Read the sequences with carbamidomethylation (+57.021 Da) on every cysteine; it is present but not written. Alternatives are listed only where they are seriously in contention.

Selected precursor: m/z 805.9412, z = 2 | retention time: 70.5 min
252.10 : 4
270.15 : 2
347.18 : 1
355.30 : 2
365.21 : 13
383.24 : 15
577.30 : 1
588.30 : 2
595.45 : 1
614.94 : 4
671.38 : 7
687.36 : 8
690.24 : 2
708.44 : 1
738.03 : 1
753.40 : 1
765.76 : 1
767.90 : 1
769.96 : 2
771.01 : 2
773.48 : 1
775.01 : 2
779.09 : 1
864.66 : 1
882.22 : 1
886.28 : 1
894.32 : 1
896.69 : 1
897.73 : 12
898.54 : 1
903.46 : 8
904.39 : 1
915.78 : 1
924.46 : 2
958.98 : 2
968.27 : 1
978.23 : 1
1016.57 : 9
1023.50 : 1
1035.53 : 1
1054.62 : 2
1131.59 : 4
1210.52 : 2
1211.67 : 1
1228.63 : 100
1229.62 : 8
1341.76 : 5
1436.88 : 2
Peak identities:
- b2-H2O, 252.10
- b2, 270.15
- a3, 355.30
- b3-H2O, 365.21
- b3, 383.24
- y5, 588.30
- y11^2, 614.94
- y12^2, 671.38
- y6, 687.36
- y8, 903.46
- y8 isotope, 904.39
- b8, 924.46
- y9, 1016.57
- y10, 1131.59
- y11-H2O, 1210.52
- y11, 1228.63
- y11 isotope, 1229.62
- y12, 1341.76
Likeliest peptide: [Formyl]-IKIPDLTDVNAIDR, probability 0.65; alternatively IK[Formyl]IPDLTDVNAIDR, probability 0.20; alternatively something unlisted, probability 0.15
Measured neutral mass: 1609.868 Da

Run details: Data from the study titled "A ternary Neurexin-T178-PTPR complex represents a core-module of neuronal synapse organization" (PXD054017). Species in the dataset: Mus musculus and Rattus norvegicus. The sample: material: brain membrane fraction; treatment: affinity purification with anti-GBRA1; method: Orbitrap Elite, CID top10. Peptides were generated by digestion with trypsin. Fragments were measured at unit resolution, so match them within 0.5 m/z.